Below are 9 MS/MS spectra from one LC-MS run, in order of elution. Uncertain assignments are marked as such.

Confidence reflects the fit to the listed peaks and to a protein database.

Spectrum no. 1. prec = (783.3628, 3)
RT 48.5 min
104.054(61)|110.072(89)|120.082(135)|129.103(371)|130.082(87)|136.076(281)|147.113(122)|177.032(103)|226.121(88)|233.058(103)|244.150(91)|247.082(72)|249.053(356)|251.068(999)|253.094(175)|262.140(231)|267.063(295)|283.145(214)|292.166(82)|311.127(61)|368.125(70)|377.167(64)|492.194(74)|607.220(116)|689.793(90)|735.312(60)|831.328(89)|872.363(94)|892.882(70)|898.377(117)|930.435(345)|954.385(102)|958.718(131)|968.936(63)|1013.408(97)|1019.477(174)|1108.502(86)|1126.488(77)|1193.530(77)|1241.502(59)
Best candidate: FYTGGNARPDNPQPGTCVDNPK (tentative)
Measured neutral mass: 2347.067 Da
Assignments:
129.103 y1-H2O
930.435 y9
136.076 imm(Y)
283.145 a2
1019.477 y20++
120.082 imm(F)
147.113 y1
1193.530 b11
968.936 y19++

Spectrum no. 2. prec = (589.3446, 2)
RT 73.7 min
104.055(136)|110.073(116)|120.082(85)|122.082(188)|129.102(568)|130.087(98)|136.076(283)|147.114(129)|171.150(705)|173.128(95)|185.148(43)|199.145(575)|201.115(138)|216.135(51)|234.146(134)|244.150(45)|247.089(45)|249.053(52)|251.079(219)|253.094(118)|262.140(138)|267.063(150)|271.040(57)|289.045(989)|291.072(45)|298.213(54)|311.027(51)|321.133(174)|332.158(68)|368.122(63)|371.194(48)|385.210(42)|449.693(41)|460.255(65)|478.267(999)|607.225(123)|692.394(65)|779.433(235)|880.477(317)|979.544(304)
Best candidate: VVVTSTIPFSK (confident)
Calculated mass: 1176.6754 Da
Mass error: -0.7 ppm
Cleavages seen: 7 of 10
Measured neutral mass: 1176.675 Da
Stretches of unproven order: T6-I7, P8-F9
Assignments:
478.267 y4
171.150 a2
199.145 b2
129.102 y1-H2O
880.477 y8
979.544 y9
779.433 y7
234.146 y2
147.114 y1
130.087 y1-NH3
120.082 imm(F)
692.394 y6
460.255 y4-H2O
298.213 b3
216.135 y2-H2O

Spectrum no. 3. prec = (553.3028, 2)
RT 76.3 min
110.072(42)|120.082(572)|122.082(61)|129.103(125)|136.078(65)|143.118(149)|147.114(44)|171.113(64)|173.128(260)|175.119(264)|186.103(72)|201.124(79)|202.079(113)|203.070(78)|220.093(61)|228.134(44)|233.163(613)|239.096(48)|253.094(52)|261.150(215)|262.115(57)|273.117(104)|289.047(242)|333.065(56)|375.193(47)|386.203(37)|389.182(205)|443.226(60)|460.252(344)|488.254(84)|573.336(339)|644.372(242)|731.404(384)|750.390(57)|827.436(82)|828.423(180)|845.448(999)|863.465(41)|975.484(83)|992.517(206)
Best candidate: LFNSALGIDR (confident)
Calculated mass: 1104.5928 Da
Mass error: -1.5 ppm
Cleavages seen: 7 of 9
Measured neutral mass: 1104.591 Da
Stretches of unproven order: G7-D9
Assignments:
845.448 y8
233.163 a2
120.082 imm(F)
731.404 y7
460.252 y4
573.336 y5
175.119 y1
644.372 y6
992.517 y9
828.423 y8-NH3
143.118 int LG-CO
273.117 y2-NH3
488.254 y9-NH3++
975.484 y9-NH3
827.436 y8-H2O
171.113 int LG
443.226 y4-NH3
386.203 y3-NH3

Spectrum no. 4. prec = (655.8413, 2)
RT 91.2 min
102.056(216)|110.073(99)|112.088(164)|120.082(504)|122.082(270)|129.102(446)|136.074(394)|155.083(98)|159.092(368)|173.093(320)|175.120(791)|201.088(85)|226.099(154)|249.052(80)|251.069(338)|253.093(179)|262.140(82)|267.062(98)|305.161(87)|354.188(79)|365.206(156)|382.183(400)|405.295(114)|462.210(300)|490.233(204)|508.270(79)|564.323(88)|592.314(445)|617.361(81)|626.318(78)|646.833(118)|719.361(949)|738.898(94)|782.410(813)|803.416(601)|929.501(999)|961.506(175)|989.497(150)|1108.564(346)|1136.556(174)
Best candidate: (-17.03)-QNRPLPNWFR (confident)
Calculated mass: 1309.6680 Da
Mass error: +0.0 ppm
Cleavages seen: 5 of 9
Measured neutral mass: 1309.668 Da
Stretches of unproven order: Q1-R3, P4-L5, P6-N7
Assignments:
929.501 y7
719.361 y5
175.120 y1
803.416 b7
120.082 imm(F)
592.314 b5
382.183 b3
159.092 imm(W)
1108.564 a9
462.210 b4-NH3
961.506 a8
1136.556 b9
112.088 imm(R-NH3)
989.497 b8
646.833 precursor-H2O++
564.323 a5
305.161 y2-NH3
508.270 y3
354.188 a3

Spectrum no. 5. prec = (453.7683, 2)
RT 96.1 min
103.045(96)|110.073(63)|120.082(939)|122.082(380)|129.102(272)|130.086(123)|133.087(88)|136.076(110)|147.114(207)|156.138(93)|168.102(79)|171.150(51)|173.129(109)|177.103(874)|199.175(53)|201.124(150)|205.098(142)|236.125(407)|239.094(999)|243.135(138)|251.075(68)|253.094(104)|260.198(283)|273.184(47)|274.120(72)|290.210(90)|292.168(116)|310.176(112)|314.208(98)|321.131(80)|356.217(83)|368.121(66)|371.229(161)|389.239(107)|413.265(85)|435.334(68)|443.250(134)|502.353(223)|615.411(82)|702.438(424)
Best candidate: GFSLIELK (fairly confident)
Calculated mass: 905.5222 Da
Mass error: -0.2 ppm
Cleavages seen: 5 of 7
Measured neutral mass: 905.522 Da
Stretches of unproven order: G1-F2
Assignments:
120.082 imm(F)
177.103 a2
702.438 y6
260.198 y2
129.102 y1-H2O
147.114 y1
371.229 y3-H2O
201.124 int SL
205.098 b2
243.135 int IE
443.250 int SLIE
130.086 y1-NH3
173.129 int SL-CO
389.239 y3
314.208 int SLI
356.217 int LIE
615.411 y5
274.120 b3-H2O

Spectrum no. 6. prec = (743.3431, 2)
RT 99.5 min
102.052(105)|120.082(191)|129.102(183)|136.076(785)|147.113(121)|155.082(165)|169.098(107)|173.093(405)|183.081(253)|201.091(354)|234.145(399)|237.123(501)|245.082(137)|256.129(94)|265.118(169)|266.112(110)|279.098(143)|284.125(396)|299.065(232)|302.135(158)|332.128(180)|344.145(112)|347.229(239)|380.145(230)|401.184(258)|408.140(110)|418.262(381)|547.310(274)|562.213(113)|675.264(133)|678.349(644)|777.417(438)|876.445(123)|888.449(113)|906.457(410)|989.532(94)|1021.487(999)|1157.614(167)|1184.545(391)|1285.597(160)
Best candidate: EATYDEVMEALSK (confident)
Calculated mass: 1484.6705 Da
Mass error: +0.8 ppm
Cleavages seen: 11 of 12
Measured neutral mass: 1484.672 Da
Stretches of unproven order: E1-A2
Assignments:
1021.487 y9
136.076 imm(Y)
678.349 y6
237.123 int TY-CO
777.417 y7
906.457 y8
173.093 a2
234.145 y2
284.125 b3-H2O
1184.545 y10
418.262 y4
547.310 y5
347.229 y3
380.145 int TYD
129.102 y1-H2O
332.128 int MEA
265.118 int TY
1285.597 y11
302.135 b3
279.098 int YD
147.113 y1
562.213 b5-H2O
888.449 y8-H2O
344.145 int DEV
408.140 int YDE

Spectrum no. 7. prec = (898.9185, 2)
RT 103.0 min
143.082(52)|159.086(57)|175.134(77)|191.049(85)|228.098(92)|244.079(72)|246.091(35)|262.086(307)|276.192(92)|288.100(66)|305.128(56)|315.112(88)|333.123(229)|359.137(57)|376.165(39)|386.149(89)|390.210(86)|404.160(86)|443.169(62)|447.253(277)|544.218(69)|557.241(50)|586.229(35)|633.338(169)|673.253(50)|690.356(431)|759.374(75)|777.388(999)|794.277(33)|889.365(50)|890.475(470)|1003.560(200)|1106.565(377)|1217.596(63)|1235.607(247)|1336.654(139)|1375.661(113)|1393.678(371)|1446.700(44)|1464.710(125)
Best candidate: not identified
Measured neutral mass: 1795.822 Da

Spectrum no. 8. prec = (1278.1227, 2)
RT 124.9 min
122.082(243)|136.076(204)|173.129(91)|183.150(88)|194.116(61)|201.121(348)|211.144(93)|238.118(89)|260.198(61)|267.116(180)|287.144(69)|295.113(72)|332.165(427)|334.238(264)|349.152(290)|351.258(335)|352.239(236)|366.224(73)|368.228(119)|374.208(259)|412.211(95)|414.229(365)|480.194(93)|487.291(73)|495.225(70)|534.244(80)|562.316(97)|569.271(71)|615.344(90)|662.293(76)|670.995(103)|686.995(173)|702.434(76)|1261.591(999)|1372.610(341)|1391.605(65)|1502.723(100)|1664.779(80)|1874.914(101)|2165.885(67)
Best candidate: SIMYGQPIYIQPEDCDSLLEIK (fairly confident)
Calculated mass: 2554.2335 Da
Mass error: -1.0 ppm
Cleavages seen: 7 of 21
Measured neutral mass: 2554.231 Da
Stretches of unproven order: S1-I2, G5-Y9, I10-Q11, P12-D16, S17-E20, I21-K22
Assignments:
1261.591 y11
332.165 b3
201.121 b2
1372.610 y12-NH3
349.152 int YGQ
374.208 int PIY
136.076 imm(Y)
1502.723 y13
211.144 int PI
173.129 a2
615.344 int PIYIQ
534.244 b5-H2O
702.434 y6
662.293 b6-H2O
487.291 int PIYI
495.225 b4
260.198 y2

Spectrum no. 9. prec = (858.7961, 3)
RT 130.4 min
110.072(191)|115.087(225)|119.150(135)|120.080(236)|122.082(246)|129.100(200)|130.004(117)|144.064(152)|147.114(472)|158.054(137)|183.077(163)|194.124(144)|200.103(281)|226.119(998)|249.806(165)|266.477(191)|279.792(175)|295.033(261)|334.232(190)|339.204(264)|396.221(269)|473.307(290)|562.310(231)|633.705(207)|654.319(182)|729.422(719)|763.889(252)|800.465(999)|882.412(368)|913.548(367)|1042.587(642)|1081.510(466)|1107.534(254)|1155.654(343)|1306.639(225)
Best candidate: AQPLANEEVEPQILELAQQAAALK (fairly confident)
Calculated mass: 2573.3701 Da
Mass error: -1.4 ppm
Cleavages seen: 10 of 23
Measured neutral mass: 2573.366 Da
Stretches of unproven order: A1-Q2, P3-E10, P11-Q12, A20-L23
Assignments:
800.465 y8
226.119 int QP
729.422 y7
1042.587 y10
147.114 y1
1081.510 b10
913.548 y9
1155.654 y11
473.307 y5
200.103 b2
396.221 int PLAN
339.204 int QPL
1306.639 b12
183.077 b2-NH3

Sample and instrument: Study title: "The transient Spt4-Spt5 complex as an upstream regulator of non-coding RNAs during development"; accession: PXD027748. Sample organism: Paramecium tetraurelia. The study examines the role of the Spt4-Spt5 elongation complex in germline non-coding transcription during meiosis in Paramecium tetraurelia. Cells expressing 3xFLAG-tagged Spt4mB or Spt5m, and control cells, were harvested at the start of the sexual cycle, and anti-FLAG pull-downs were analysed by mass spectrometry to identify interacting proteins. Conditions of this sample: material: whole-cell extract; time: beginning of sexual cycle (meiosis); medium: WGP medium, then starved; extract: anti-FLAG immunoprecipitate. Peptides were produced with trypsin as the protease. The mass spectrometer used for acquisition was Q Exactive.